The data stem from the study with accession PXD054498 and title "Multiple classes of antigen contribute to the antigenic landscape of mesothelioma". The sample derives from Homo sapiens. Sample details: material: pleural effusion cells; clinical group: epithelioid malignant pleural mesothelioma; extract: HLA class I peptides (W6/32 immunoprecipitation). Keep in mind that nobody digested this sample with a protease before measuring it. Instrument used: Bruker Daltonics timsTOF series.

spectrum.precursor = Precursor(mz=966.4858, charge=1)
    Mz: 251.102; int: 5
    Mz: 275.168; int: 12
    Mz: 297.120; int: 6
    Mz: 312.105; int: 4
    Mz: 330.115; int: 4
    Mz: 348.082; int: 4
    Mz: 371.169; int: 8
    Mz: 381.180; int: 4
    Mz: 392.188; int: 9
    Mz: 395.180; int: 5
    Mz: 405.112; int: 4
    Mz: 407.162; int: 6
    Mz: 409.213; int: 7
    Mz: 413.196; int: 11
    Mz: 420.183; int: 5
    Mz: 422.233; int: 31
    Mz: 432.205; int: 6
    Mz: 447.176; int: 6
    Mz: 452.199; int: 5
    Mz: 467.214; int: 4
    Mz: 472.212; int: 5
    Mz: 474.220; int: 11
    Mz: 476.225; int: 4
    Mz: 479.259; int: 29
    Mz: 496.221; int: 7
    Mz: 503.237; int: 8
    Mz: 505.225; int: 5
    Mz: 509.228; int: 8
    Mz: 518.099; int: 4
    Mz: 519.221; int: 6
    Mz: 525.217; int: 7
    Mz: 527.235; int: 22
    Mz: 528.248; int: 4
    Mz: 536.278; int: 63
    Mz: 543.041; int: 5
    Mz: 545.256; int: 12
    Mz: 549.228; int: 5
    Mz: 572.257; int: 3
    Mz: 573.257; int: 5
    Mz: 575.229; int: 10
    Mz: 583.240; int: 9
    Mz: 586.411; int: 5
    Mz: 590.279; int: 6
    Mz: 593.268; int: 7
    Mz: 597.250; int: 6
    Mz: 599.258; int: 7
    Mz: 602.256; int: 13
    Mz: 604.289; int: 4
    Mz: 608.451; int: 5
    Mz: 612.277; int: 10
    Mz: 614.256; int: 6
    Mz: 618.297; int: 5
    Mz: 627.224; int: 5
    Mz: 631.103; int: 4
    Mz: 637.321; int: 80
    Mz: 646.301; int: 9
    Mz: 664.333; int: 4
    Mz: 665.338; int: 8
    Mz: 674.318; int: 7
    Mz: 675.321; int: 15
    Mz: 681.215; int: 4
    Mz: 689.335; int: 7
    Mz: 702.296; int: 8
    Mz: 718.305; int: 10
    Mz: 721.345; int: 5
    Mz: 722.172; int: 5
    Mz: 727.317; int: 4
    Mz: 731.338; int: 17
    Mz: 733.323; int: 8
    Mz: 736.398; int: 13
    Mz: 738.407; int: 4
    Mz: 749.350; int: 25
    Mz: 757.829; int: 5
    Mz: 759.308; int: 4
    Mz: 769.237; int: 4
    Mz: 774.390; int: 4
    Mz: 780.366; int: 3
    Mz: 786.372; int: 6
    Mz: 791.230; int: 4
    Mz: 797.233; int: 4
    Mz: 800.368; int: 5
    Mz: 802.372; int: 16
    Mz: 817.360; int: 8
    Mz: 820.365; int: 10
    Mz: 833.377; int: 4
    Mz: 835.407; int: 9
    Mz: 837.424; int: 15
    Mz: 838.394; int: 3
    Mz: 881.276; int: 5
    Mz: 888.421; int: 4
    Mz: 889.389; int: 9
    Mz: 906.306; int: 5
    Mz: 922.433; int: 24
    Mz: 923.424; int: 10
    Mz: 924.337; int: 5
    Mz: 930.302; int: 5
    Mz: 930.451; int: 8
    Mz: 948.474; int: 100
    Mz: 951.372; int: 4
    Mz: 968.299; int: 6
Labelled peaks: y3 (275.168), y4 (422.233), y5 (479.259), b6-H2O (527.235), y6 (536.278), b6 (545.256), y7 (637.321), b7-H2O (674.318), a8 (721.345), b8-H2O (731.338), y8 (736.398), b8 (749.350), b9-H2O (802.372), b9 (820.365), y9 (837.424), precursor-H2O (948.474)
Likeliest peptide: ETVTGGFGAK (99%)
Chemical formula: C42H67N11O15; Theoretical neutral mass: 965.4818 Da; Mass error: -3.4 ppm; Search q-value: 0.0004; Protein: Coiled-coil domain-containing protein 86 (CCDC86, Q9H6F5); Residues: 203-212; Species: Homo sapiens; Precursor neutral mass: 965.479 Da; Order not shown by the fragments: none